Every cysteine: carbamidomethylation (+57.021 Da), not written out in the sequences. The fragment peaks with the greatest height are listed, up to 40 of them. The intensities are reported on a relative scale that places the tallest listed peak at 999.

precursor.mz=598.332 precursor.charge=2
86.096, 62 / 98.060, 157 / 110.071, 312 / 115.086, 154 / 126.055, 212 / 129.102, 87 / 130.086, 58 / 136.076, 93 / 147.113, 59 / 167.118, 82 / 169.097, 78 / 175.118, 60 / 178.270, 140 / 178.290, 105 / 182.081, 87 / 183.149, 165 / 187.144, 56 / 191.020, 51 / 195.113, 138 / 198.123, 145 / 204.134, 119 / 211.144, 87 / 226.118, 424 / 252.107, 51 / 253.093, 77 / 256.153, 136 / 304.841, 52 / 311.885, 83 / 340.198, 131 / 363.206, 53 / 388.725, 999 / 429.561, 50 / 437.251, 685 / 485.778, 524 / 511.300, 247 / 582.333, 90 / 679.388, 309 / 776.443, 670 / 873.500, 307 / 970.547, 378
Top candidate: PQPPPPAPAPAR (prob. 0.99)
Modifications: none
Formula: C55H86N16O14
Matched intensity: 68%
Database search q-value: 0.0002
From protein: Neurosecretory protein VGF (VGF, O15240)
Measured neutral mass: 1194.649 Da
Peptide ends: one end was not made by the enzyme
Stretches of unproven order: P1-Q2, P8-A11
Peaks accounted for: 167.118 int(PP-CO); 169.097 int(PA); 175.118 y1; 195.113 int(PP); 198.123 a2; 226.118 b2; 340.198 y7^2; 363.206 int(PPPA); 388.725 y8^2; 437.251 y9^2; 485.778 y10^2; 511.300 y5; 582.333 y6; 679.388 y7; 776.443 y8; 873.500 y9; 970.547 y10

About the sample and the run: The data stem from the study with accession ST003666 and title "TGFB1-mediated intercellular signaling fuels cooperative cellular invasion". The sample derives from Homo sapiens. Digest: trypsin. The instrument was Thermo Orbitrap Fusion Lumos Tribrid, and the fragmentation method was HCD.